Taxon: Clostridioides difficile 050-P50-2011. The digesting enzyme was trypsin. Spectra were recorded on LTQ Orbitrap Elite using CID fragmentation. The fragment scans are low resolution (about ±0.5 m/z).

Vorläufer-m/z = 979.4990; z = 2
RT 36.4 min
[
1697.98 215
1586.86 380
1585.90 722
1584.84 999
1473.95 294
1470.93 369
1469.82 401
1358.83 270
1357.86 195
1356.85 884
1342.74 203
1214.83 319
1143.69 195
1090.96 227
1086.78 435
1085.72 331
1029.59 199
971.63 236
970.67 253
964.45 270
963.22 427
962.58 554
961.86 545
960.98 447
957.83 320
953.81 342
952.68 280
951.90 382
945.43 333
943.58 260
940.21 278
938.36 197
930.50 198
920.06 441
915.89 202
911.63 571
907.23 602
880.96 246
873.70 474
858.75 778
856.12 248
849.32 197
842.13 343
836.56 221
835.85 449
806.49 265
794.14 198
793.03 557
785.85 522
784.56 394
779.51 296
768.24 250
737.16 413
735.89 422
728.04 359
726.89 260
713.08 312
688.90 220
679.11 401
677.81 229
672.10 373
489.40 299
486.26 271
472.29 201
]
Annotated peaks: 1584.84 b13, 1356.85 b11, 858.75 y14^2, 1585.90 b13 iso1, 793.03 b13^2, 873.70 b7, 737.16 y12^2, 679.11 b11^2, 1469.82 b12, 1470.93 b12 iso1, 1085.72 y9, 1214.83 y10, 489.40 y4, 486.26 b4, 970.67 precursor-H2O^2, 1697.98 b14, 472.29 y4-NH3, 1029.59 b8, 1143.69 b9, 1357.86 b11 iso1
Candidate: LEKDEEERNNVIDINK
Assignment confidence: very strong, 99%
PTMs: none
Molecular formula: C81H136N24O32
Monoisotopic mass: 1956.9752 Da
Bonds covered: 10 of 15
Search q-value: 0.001
Measured neutral mass: 1956.983 Da